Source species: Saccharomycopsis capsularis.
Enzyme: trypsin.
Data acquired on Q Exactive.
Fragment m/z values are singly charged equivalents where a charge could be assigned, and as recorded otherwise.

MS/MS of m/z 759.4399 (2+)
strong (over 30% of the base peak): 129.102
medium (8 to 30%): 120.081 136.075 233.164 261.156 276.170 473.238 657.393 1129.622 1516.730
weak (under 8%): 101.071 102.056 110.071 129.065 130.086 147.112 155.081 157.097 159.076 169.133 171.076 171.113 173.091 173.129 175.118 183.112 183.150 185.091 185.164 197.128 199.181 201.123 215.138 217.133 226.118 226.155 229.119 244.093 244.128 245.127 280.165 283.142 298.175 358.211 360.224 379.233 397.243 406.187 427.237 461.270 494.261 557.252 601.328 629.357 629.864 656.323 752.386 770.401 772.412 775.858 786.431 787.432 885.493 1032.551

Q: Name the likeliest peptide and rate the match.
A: LFKPFLDPVTVNK
ID confidence: 0.99

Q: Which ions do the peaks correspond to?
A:
| m/z | ion |
|---|---|
| 120.081 | Imm-F |
| 129.102 | y1-H2O |
| 130.086 | y1-NH3 |
| 147.112 | y1 |
| 233.164 | a2 |
| 244.128 | y2-NH3 |
| 261.156 | b2 |
| 280.165 | int. PVT-H2O |
| 298.175 | int. PVT |
| 358.211 | int. PFL |
| 360.224 | y3 |
| 397.243 | int. PVTV |
| 461.270 | y4 |
| 473.238 | int. PFLD |
| 629.357 | b11 2+ |
| 657.393 | y6 |
| 772.412 | y7 |
| 885.493 | y8 |
| 1129.622 | y10 |

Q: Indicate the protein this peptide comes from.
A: Phosphatidylinositol/phosphatidylcholine transfer protein (DASC09_051690, A0AAV5QTL2, Saccharomycopsis crataegensis), residues 226 to 238.

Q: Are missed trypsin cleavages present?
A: None were missed.

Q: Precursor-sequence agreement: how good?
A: The error is -0.1 ppm, given a calculated m/z of 759.4400.

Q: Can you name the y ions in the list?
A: y1, y3, y4, y6, y7, y8 and y10.